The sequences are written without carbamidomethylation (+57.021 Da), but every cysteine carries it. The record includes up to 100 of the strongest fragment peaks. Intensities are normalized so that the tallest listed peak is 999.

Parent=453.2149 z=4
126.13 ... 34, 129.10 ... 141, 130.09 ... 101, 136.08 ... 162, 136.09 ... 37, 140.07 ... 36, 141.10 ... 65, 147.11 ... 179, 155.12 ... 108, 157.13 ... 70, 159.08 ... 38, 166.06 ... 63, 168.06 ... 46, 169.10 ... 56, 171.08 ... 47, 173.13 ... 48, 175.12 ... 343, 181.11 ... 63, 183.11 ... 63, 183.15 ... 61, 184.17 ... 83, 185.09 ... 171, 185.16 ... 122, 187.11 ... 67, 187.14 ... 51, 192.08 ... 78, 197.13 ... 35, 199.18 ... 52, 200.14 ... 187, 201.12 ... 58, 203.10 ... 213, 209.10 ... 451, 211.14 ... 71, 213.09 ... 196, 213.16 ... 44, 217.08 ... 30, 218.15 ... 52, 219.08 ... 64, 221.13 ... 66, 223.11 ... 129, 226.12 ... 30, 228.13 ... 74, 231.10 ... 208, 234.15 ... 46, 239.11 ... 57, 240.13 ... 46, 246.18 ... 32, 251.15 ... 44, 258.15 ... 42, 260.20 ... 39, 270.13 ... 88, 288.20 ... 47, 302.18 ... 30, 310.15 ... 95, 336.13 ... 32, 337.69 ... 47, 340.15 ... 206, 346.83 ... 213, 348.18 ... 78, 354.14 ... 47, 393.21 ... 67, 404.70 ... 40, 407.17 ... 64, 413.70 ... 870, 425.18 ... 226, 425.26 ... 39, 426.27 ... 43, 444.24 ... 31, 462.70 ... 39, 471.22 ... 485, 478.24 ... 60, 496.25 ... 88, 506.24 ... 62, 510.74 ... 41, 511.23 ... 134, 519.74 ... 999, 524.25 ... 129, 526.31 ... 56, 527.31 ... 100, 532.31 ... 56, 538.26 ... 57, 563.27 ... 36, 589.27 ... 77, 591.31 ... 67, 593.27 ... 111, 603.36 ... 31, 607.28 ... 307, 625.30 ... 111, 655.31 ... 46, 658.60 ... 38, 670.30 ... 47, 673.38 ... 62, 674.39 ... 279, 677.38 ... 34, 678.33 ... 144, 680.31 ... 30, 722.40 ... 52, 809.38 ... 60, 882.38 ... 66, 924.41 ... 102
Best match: AHTDVTFPDMSNYRR [99%]
Formula: C77H116N24O25S | Precursor mass error: +2.2 ppm | Intensity explained: 56% | Cleavages seen: 10 of 14 | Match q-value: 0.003 | Protein match: Cytochrome b-c1 complex subunit Rieske, mitochondrial (isp-1, O44512) | Location: 79-93 | Protein's organism: Caenorhabditis elegans | Measured neutral mass: 1808.830 Da | Termini: one end was not made by the enzyme
Annotated peaks:
| m/z | ion |
|---|---|
| 175.12 | y1 |
| 348.18 | y5++ |
| 413.70 | y6++ |
| 471.22 | y7++ |
| 519.74 | y8++ |
| 346.83 | y8+++ |
| 209.10 | b2 |
| 310.15 | b3 |
| 425.18 | b4 |
| 524.25 | b5 |
| 625.30 | b6 |
| 678.33 | y5-NH3 |
| 809.38 | y6-NH3 |
| 404.70 | y6-H2O++ |
| 924.41 | y7-NH3 |
| 462.70 | y7-NH3++ |
| 510.74 | y8-H2O++ |
| 511.23 | y8-NH3++ |
| 407.17 | b4-H2O |
| 506.24 | b5-H2O |
| 607.28 | b6-H2O |
| 181.11 | a2 |
| 496.25 | a5 |
| 173.13 | int(VT-CO) |
| 183.11 | int(VT-H2O) |
| 185.09 | int(PD-CO) |
| 201.12 | int(VT) |
| 213.09 | int(PD) |
| 217.08 | int(TD) |
| 219.08 | int(MS) |
| 239.11 | int(HT) |
| 354.14 | int(HTD) |
| 136.08 | Imm-Y |

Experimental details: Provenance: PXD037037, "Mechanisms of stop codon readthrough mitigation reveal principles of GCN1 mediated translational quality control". Species in the dataset: Caenorhabditis elegans and Homo sapiens. Worm lysates were used for GFP-Trap or UV-crosslinked biotinylated-probe mRNA pull-down. Bound proteins were digested on-bead with the iST kit (trypsin) and measured label-free on a Q Exactive HF. Enzymatic digestion was performed using trypsin. Mass spectrometer Q Exactive HF, fragmentation HCD.